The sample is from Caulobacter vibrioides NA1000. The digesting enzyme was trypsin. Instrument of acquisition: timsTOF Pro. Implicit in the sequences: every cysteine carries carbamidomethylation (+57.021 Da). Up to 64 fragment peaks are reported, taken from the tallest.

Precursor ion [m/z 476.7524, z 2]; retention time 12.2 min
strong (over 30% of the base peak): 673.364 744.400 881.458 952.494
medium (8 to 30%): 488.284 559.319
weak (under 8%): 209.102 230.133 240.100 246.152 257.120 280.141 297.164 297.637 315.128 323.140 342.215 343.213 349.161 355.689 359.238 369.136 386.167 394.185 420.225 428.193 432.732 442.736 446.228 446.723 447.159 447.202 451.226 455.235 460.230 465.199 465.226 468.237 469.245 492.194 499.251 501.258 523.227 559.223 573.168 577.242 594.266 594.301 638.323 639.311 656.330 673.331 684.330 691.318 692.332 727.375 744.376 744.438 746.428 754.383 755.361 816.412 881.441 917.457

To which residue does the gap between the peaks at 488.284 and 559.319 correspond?
Subtraction gives 71.035, which matches the residue mass of alanine (A) (71.037).

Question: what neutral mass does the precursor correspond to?
The calculation (m/z − 1.00728) × 2 returns 951.490 Da.

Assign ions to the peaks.
209.102 → b2
246.152 → y2
280.141 → b3
297.637 → b6(2+)
315.128 → internal-NAE
342.215 → y3-NH3
359.238 → y3
386.167 → internal-ANAE
394.185 → b4
447.202 → b5-H2O
465.226 → b5
468.237 → prec-NH3(2+)
488.284 → y4
559.319 → y5
577.242 → b6-NH3
594.266 → b6
656.330 → y6-NH3
673.364 → y6
727.375 → y7-NH3
744.400 → y7
881.458 → y8
952.494 → prec

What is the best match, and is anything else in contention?
AHANAEIAR
Match confidence: 0.99

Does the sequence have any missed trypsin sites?
None.